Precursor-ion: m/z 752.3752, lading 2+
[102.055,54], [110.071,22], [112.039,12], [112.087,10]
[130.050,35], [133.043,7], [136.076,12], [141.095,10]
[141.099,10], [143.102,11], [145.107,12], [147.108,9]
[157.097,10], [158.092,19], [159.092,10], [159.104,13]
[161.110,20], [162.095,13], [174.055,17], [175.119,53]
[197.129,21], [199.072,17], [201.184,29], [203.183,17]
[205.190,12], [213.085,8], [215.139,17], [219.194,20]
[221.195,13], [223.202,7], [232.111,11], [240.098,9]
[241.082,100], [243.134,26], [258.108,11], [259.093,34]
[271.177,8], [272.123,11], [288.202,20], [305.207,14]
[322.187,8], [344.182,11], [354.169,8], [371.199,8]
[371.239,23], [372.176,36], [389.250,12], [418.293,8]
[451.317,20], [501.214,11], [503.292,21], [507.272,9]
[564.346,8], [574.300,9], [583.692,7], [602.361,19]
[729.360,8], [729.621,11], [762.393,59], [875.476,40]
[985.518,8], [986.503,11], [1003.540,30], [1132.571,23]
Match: [Acetyl]-SELEQLC[Carbamidomethyl]VNTIR (prob. 99%)
Calculated monoisotopic mass: 1502.7399 Da | Matched intensity: 63% | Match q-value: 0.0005 | From protein: Transketolase N-terminal domain-containing protein (PTTT1_LOCUS14461, A0A8J9S3T0) | Location: 2-13 | Protein's organism: Phaeodactylum tricornutum | Neutral mass: 1502.736 Da
Fragment assignments: [(241.082, "b2-H2O"), (762.393, "y6"), (102.055, "a1"), (175.119, "y1"), (875.476, "y7"), (372.176, "b3"), (130.050, "b1"), (259.093, "b2"), (1003.540, "y8"), (243.134, "internal-EL"), (1132.571, "y9"), (371.239, "y3-H2O"), (197.129, "internal-TI-H2O"), (503.292, "y4"), (288.202, "y2"), (602.361, "y5"), (158.092, "y1-NH3"), (215.139, "internal-TI"), (389.250, "y3"), (344.182, "a3"), (986.503, "y8-NH3"), (501.214, "b4"), (258.108, "internal-EQ"), (112.087, "Imm-R-NH3"), (240.098, "internal-EQ-H2O"), (354.169, "b3-H2O"), (985.518, "y8-H2O"), (271.177, "y2-NH3"), (133.043, "Imm-C(cam)")]

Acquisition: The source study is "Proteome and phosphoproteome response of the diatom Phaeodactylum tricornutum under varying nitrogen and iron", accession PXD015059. Organism: Phaeodactylum tricornutum. The sample: material: cells. Digestion of the proteins employed trypsin. Note that the instrument was LTQ Orbitrap Velos.